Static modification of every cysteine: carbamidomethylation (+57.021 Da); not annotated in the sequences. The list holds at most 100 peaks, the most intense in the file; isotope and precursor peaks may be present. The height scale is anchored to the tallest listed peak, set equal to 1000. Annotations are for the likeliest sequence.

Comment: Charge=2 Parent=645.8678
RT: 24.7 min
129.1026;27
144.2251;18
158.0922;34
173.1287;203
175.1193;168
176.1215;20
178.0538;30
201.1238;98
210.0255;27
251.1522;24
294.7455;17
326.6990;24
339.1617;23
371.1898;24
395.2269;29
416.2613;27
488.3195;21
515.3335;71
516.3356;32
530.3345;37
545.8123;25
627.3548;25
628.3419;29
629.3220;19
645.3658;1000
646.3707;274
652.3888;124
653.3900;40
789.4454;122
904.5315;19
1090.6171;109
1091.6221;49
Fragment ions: y1 +R (175.1193); y3 +LQ (416.2613); y4 +V (515.3335); y5 +H (652.3888); y5²⁺ (326.6990); y6 +H (789.4454); y6²⁺ (395.2269); y9 +STL (1090.6171); y9²⁺ (545.8123); b2 +TV (201.1238); y1-NH3 (158.0922); b4-H2O (371.1898); a2 (173.1287); int LH (251.1522); y1 iso1 (176.1215); y4 iso1 (516.3356); y5 iso1 (653.3900); y9 iso1 (1091.6221)
Candidates, best first:
1. TVSTLHHVLQR, 99%
Chemical formula: C56H95N19O16
Mass error: +0.5 ppm
Bond coverage: 6 of 10
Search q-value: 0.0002
Taxon: Homo sapiens
Neutral mass: 1289.721 Da

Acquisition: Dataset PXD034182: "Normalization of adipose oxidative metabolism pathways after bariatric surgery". Organism(s): Homo sapiens. The sample: material: subcutaneous abdominal adipose tissue; clinical group: morbid obesity; time: baseline (at surgery). Cleaved with trypsin. Peptides were fragmented with HCD and the spectra were recorded on Q Exactive HF.